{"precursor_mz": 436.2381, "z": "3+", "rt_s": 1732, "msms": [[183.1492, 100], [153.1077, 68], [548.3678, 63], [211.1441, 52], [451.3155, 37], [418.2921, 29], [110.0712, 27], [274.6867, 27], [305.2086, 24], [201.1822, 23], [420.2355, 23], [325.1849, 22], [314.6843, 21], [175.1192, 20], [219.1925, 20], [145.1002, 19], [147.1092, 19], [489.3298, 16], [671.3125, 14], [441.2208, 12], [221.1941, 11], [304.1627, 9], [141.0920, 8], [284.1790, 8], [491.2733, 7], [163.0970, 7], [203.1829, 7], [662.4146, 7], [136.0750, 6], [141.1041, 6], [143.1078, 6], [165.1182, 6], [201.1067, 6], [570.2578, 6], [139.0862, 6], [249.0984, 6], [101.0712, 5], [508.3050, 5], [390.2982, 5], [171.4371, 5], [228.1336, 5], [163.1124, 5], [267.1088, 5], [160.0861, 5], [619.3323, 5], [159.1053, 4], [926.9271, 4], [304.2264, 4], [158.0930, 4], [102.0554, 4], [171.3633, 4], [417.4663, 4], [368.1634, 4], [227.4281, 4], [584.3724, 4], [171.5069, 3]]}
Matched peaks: 175.1192 is y1 +R; 304.1627 is y2 +E; 441.2208 is y3 +H; 570.2578 is y4 +E; 671.3125 is y5 +T; 418.2921 is b1 +(itraq8)-I; 489.3298 is b2 +A; 158.0930 is y1-NH3; 390.2982 is a1; 102.0554 is imm(E); 110.0712 is imm(H)
Candidate: (itraq8)-IAFTEHER
Probability correct: 0.99
Modified residues: an iTRAQ 8-plex tag on the N-terminus
Chemical formula: C51[13C]7H91N16[15N]O17
Mass error: -4.5 ppm
Backbone bonds with an ion: 7 of 7
Protein's organism: Capra hircus

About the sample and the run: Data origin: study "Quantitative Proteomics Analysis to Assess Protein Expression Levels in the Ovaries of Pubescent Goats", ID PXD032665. The biological material was derived from Capra hircus. The sample: strain: Anhui white goat; material: ovary; itraq mix: prepubertal and pubertal ovaries. Protease: trypsin. The instrument was Q Exactive HF.